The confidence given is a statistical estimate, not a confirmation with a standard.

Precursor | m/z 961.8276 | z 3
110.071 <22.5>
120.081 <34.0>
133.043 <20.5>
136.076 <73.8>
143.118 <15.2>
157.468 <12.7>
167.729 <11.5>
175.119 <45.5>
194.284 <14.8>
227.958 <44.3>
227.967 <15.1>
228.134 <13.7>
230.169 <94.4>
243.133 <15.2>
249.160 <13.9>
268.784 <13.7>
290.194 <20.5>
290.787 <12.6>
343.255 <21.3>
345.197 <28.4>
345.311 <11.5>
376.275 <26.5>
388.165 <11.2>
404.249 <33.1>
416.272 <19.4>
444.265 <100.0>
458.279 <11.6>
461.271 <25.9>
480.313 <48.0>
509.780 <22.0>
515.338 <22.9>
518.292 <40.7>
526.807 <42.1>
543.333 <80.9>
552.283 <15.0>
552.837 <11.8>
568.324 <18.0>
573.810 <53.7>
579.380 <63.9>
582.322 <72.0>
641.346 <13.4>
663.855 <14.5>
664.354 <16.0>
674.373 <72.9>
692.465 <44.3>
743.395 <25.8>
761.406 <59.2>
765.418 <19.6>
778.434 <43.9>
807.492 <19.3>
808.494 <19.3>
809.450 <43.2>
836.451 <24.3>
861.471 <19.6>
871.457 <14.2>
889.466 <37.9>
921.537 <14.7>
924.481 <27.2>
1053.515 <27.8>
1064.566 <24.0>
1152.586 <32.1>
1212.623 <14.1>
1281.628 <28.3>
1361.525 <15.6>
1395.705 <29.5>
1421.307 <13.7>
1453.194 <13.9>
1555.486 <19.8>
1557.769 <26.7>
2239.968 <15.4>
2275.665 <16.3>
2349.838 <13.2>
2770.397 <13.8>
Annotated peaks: y1 +R 175.119 | y7 809.450 | y8 +D 924.481 | y9 +E 1053.515 | y10 +V 1152.586 | y11 +E 1281.628 | y13 +YL 1557.769 | b1 +(+229.16)-L 343.255 | b2 +H 480.313 | b3 +V 579.380 | b3^2+ 290.194 | b4 +I 692.465 | b5 +D 807.492 | b5^2+ 404.249 | b6 +N 921.537 | b6^2+ 461.271 | b7^2+ +N 518.292 | b8^2+ +Q 582.322 | b9^2+ +Y 663.855 | b7-NH3^2+ 509.780 | b8-NH3^2+ 573.810 | imm(H) 110.071 | imm(Y) 136.076 | tag ion 230.169 | b9^2+ M+1 664.354 | b5 M+1 808.494
Sequence: (+229.16)-LHVIDNNQYYLEVEDSSIAYLR, high
Chemical formula: C127[13C]4H200N31[15N]O41
Monoisotopic mass: 2882.4653 Da
Precursor mass error: -1.5 ppm
Intensity explained: 45%
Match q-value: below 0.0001
From protein: Nuclear pore membrane glycoprotein 210 (Gp210, A1Z6H7)
Protein's organism: Drosophila melanogaster
Observed mass: 2882.461 Da

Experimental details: Source species: Drosophila melanogaster. Experimental condition: material: embryos; time: 18-24 h after egg laying; extract: anti-HA immunoprecipitation; mixed conditions: BRWD3-HA IP and Oregon-R control IP, 3 replicates each. Digestion protease: trypsin. Instrument used: Orbitrap Fusion. Fragmentation used: HCD.